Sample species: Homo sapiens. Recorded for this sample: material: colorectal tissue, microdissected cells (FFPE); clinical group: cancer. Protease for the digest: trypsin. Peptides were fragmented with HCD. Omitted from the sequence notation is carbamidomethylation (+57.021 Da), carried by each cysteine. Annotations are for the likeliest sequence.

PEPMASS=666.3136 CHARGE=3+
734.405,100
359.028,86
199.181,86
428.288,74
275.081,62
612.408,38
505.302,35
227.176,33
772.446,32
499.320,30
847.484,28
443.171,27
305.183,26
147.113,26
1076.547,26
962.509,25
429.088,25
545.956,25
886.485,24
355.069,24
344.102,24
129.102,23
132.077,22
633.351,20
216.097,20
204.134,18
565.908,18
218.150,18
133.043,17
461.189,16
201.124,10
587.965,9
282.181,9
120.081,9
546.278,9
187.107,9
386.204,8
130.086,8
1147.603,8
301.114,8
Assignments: y1 +K 147.11, y2 +G 204.13, y3 +T 305.18, y5 +SL 505.30, y6 +Q 633.35, y7 +T 734.41, y8 +I 847.48, y9 +D 962.51, y10 +N 1076.55, y11 +A 1147.60, b2 +NC 275.08, b4 +SV 461.19, y1-H2O 129.10, y1-NH3 130.09, y2-NH3 187.11, y4-NH3²⁺ 201.12, b3-H2O 344.10, b4-H2O 443.17, internal TN 216.10, internal AND 301.11, immonium C(cam) 133.04
Ranked matches:
1. NCSVSSTNANDITQSLTGK (0.99)
PTMs: only the fixed ones; Monoisotopic mass: 1995.9167 Da; Precursor error: +1.1 ppm; Source protein: Macrophage scavenger receptor types I and II (MSR1, P21757); Organism: Homo sapiens; Precursor neutral mass: 1995.919 Da